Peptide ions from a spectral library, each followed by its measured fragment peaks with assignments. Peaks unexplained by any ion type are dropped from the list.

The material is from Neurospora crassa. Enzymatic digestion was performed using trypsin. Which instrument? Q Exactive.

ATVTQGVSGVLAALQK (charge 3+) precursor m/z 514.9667
| 530.332 | 100 | [y5]
| 643.415 | 86 | [y6]
| 459.293 | 68 | [y4]
| 129.103 | 67 | [y1-H2O]
| 258.144 | 49 | [y2-NH3]
| 256.166 | 42 | [int LAA]
| 173.093 | 38 | [b2]
| 257.161 | 37 | [y2-H2O]
| 388.256 | 31 | [y3]
| 275.172 | 31 | [y2]
| 886.534 | 29 | [y9]
| 145.098 | 29 | [a2]
| 254.150 | 28 | [b3-H2O]
| 185.129 | 28 | [int LA]
| 230.114 | 26 | [int TQ]
| 101.072 | 24 | [Imm-Q]
| 157.134 | 24 | [int LA-CO]
| 244.130 | 23 | [int GVS]
| 242.151 | 23 | [int LQ]
| 201.124 | 22 | [int TV]
| 147.114 | 21 | [y1]
| 558.285 | 18 | [b6]
| 287.136 | 17 | [int TQG]
| 130.087 | 17 | [y1-NH3]
| 799.495 | 16 | [y8]
| 173.129 | 15 | [int TV-CO]
| 540.279 | 15 | [b6-H2O]
| 244.167 | 13 | [a3]
| 386.204 | 13 | [int VTQG]
| 311.172 | 13 | [int VTQ-H2O]
| 183.113 | 13 | [int TV-H2O]
| 313.187 | 12 | [int ALQ]
| 483.257 | 11 | [b5-H2O]
| 783.393 | 10 | [b9-H2O]
| 212.104 | 10 | [int TQ-H2O]
| 384.224 | 10 | [int AALQ]
| 541.271 | 6 | [b6-NH3]
| 639.341 | 6 | [b7-H2O]
| 355.199 | 6 | [b4-H2O]
| 185.166 | 6 | [int VL-CO]
| 186.088 | 5 | [int QG]
| 373.208 | 5 | [b4]
| 801.396 | 5 | [b9]
| 742.483 | 5 | [y7]
| 213.160 | 5 | [int VL]
| 226.119 | 4 | [int GVS-H2O]
| 155.081 | 4 | [b2-H2O]
| 1042.630 | 4 | [y11]
| 329.181 | 4 | [int VTQ]
| 626.390 | 4 | [y6-NH3]
| 157.097 | 4 | [int GV]
| 657.369 | 4 | [b7]
| 285.156 | 4 | [int QGV]
| 900.477 | 3 | [b10]
| 143.082 | 3 | [int AA]
| 882.467 | 3 | [b10-H2O]
Conf.: very strong

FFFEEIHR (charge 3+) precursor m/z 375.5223
| 120.081 | 100 | [Imm-F]
| 683.350 | 13 | [y5]
| 267.150 | 12 | [a2]
| 554.306 | 10 | [y4]
| 175.119 | 9 | [y1]
| 249.124 | 7 | [int FE-CO]
| 425.262 | 5 | [y3]
| 312.179 | 5 | [y2]
| 110.072 | 3 | [Imm-H]
| 295.149 | 3 | [b2]
| 830.412 | 3 | [y6]
| 277.118 | 3 | [int FE]
| 333.173 | 2 | [y5-H2O^2+]
| 665.337 | 2 | [y5-H2O]
| 536.296 | 1 | [y4-H2O]
| 102.056 | 1 | [Imm-E]
Conf.: very strong

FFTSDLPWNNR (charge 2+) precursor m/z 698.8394
| 120.081 | 100 | [Imm-F]
| 686.338 | 51 | [y5]
| 267.150 | 41 | [a2]
| 799.423 | 26 | [y6]
| 1102.530 | 14 | [y9]
| 175.120 | 13 | [y1]
| 295.145 | 12 | [b2]
| 1001.483 | 9 | [y8]
| 304.115 | 9 | [int TSD]
| 914.449 | 7 | [y7]
| 669.311 | 7 | [y5-NH3]
| 589.285 | 6 | [y4]
| 286.103 | 6 | [int TSD-H2O]
| 159.092 | 5 | [Imm-W]
| 183.149 | 4 | [int LP-CO]
| 249.124 | 4 | [int FT]
| 343.673 | 4 | [y5^2+]
| 403.206 | 3 | [y3]
| 782.399 | 3 | [y6-NH3]
| 284.140 | 3 | [int PW]
| 289.164 | 3 | [y2]
| 158.093 | 3 | [y1-NH3]
| 221.130 | 3 | [int FT-CO]
| 386.180 | 3 | [y3-NH3]
| 211.145 | 3 | [int LP]
| 398.184 | 3 | [int PWN]
| 112.087 | 2 | [Imm-R-NH3]
Conf.: very strong

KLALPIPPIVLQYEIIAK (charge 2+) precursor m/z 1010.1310
| 426.308 | 100 | [b4]
| 398.314 | 86 | [a4]
| 129.103 | 78 | [y1-H2O]
| 636.447 | 69 | [b6]
| 1383.828 | 69 | [y12]
| 407.265 | 53 | [int PPIV]
| 218.150 | 43 | [y2]
| 608.452 | 43 | [a6]
| 692.414 | 37 | [y12^2+]
| 520.352 | 34 | [int PPIVL]
| 308.198 | 34 | [int PIP]
| 313.224 | 34 | [b3]
| 295.214 | 33 | [b3-H2O]
| 523.360 | 32 | [b5]
| 147.113 | 32 | [y1]
| 136.076 | 28 | [Imm-Y]
| 282.182 | 28 | [int ALP]
| 331.234 | 27 | [y3]
| 1593.966 | 27 | [y14]
| 214.191 | 22 | [a2]
| 1042.707 | 20 | [b10]
| 201.124 | 20 | [y2-NH3]
| 224.177 | 19 | [b2-H2O]
| 395.266 | 18 | [int LALP]
| 242.186 | 17 | [b2]
| 341.219 | 16 | [int VLQ]
| 495.368 | 15 | [a5]
| 101.108 | 15 | [a1]
| 130.087 | 14 | [y1-NH3]
| 1286.752 | 14 | [y11]
| 225.160 | 14 | [b2-NH3]
| 444.317 | 14 | [y4]
| 408.298 | 13 | [b4-H2O]
| 298.213 | 13 | [int LAL]
| 285.228 | 13 | [a3]
| 736.417 | 12 | [y6]
| 409.283 | 12 | [b4-NH3]
| 617.402 | 12 | [int PIPPIV]
| 943.629 | 11 | [b9]
| 200.140 | 11 | [y2-H2O]
| 1076.629 | 11 | [y9]
| 534.253 | 10 | [int LQYE]
| 101.071 | 10 | [Imm-Q]
| 1155.765 | 10 | [b11]
| 977.557 | 6 | [y8]
| 1283.836 | 6 | [b12]
| 296.196 | 6 | [b3-NH3]
| 310.212 | 6 | [int PIV]
Conf.: very strong

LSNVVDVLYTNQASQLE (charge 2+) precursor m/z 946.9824
| 315.167 | 100 | [b3]
| 261.145 | 96 | [y2]
| 301.152 | 85 | [int SNV]
| 414.232 | 83 | [b4]
| 298.141 | 69 | [b3-NH3]
| 148.061 | 68 | [y1]
| 386.241 | 66 | [a4]
| 136.076 | 60 | [Imm-Y]
| 101.072 | 57 | [Imm-Q]
| 201.124 | 55 | [b2]
| 513.305 | 52 | [b5]
| 628.334 | 49 | [b6]
| 400.222 | 45 | [int SNVV]
| 727.404 | 43 | [b7]
| 328.188 | 39 | [int DVL]
| 297.156 | 38 | [b3-H2O]
| 371.195 | 37 | [y3-H2O]
| 344.158 | 31 | [int TNQ]
| 496.278 | 29 | [b5-NH3]
| 611.309 | 29 | [b6-NH3]
| 314.174 | 28 | [int VVD]
| 269.125 | 28 | [int QAS-H2O]
| 314.145 | 27 | [int NQA]
| 173.129 | 26 | [a2]
| 329.185 | 24 | [int SQL]
| 610.320 | 24 | [b6-H2O]
| 313.188 | 23 | [int NVV]
| 507.221 | 23 | [int YTNQ]
| 427.256 | 22 | [int VDVL]
| 710.371 | 21 | [b7-NH3]
| 283.140 | 16 | [int SNV-H2O]
| 287.137 | 15 | [int QAS]
| 485.309 | 14 | [a5]
Conf.: very strong